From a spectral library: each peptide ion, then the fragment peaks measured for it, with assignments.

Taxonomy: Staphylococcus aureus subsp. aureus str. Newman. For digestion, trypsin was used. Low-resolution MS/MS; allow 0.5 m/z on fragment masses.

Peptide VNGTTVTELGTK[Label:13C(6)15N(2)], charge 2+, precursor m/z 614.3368
m/z:214.11 | height:14; m/z:253.12 | height:10; m/z:269.11 | height:11; m/z:284.22 | height:11; m/z:313.17 | height:28 | label:y(3)
m/z:327.18 | height:20; m/z:337.27 | height:20; m/z:341.22 | height:12; m/z:354.10 | height:21 | label:b(4)-H2O; m/z:355.22 | height:26 | label:b(4)-NH3
m/z:357.16 | height:13; m/z:372.22 | height:17; m/z:420.19 | height:19; m/z:426.37 | height:36 | label:y(4); m/z:437.24 | height:16
m/z:438.27 | height:28; m/z:455.18 | height:22 | label:b(5)-H2O; m/z:456.31 | height:13; m/z:460.22 | height:14; m/z:473.26 | height:13
m/z:519.27 | height:20; m/z:537.32 | height:41 | label:y(5)-H2O; m/z:554.35 | height:33 | label:b(6)-H2O; m/z:555.53 | height:128 | label:y(5); m/z:564.69 | height:45 | label:y(11)++
m/z:587.70 | height:179; m/z:596.40 | height:999; m/z:597.25 | height:71; m/z:605.28 | height:581 | label:prec-H2O++; m/z:655.45 | height:23 | label:b(7)-H2O
m/z:656.40 | height:221 | label:y(6); m/z:742.22 | height:11; m/z:755.47 | height:124 | label:y(7); m/z:756.39 | height:14 | label:y(7) iso1; m/z:759.46 | height:14
m/z:765.97 | height:12; m/z:784.40 | height:18; m/z:786.43 | height:11; m/z:798.94 | height:13; m/z:843.77 | height:14
m/z:855.51 | height:28; m/z:856.51 | height:208 | label:y(8); m/z:915.47 | height:13 | label:b(9); m/z:957.66 | height:55 | label:y(9); m/z:996.51 | height:12
m/z:1013.57 | height:19; m/z:1014.56 | height:163 | label:y(10); m/z:1015.37 | height:11 | label:y(10) iso1; m/z:1093.64 | height:28; m/z:1128.66 | height:15
Probability: 0.99